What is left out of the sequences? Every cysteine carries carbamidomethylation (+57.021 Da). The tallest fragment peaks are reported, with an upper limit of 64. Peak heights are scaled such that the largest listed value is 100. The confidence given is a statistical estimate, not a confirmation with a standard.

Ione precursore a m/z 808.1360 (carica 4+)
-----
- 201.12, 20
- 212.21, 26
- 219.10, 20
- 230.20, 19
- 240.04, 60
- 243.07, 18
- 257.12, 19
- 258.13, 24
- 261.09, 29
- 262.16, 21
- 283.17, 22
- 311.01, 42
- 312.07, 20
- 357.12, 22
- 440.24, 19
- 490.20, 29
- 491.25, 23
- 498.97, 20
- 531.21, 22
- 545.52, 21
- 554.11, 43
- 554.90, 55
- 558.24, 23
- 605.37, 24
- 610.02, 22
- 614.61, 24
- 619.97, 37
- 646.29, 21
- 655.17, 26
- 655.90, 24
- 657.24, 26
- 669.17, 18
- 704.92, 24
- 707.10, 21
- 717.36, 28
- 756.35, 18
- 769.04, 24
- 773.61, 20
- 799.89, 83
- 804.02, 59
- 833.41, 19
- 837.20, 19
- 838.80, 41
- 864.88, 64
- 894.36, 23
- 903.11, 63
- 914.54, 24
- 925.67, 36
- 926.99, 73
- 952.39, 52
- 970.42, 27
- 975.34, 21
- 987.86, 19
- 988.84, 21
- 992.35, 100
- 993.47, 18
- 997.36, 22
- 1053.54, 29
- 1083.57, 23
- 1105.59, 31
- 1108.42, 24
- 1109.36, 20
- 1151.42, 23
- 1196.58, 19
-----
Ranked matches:
- QQAESSDHNQMAVQEVNDLIQFADRLDK: confident, 99%
Calculated monoisotopic mass: 3228.5106 Da; Precursor mass error: +1.3 ppm; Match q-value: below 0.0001
Annotated peaks:
992.35	y8
240.04	b2-NH3
952.39	y16++ or b25+++
838.80	y14++
1105.59	y9
1053.54	y18++
717.36	y6
769.04	b14-H2O++
357.12	y3-H2O
531.21	y4
997.36	b9
610.02	y10++
646.29	y5
833.41	b15-H2O++
257.12	b2
987.86	y17++
440.24	b4-NH3
993.47	y8 isotope

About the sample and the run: The material is from Bacillus subtilis subsp. subtilis NCIB 3610 = ATCC 6051 = DSM 10. The sample: strain: NCIB 3610; material: pellicle biofilm cells; time: 28 h. Proteins were subjected to digestion with trypsin. Fragmented by HCD. The fragment scans are low resolution (about ±0.5 m/z).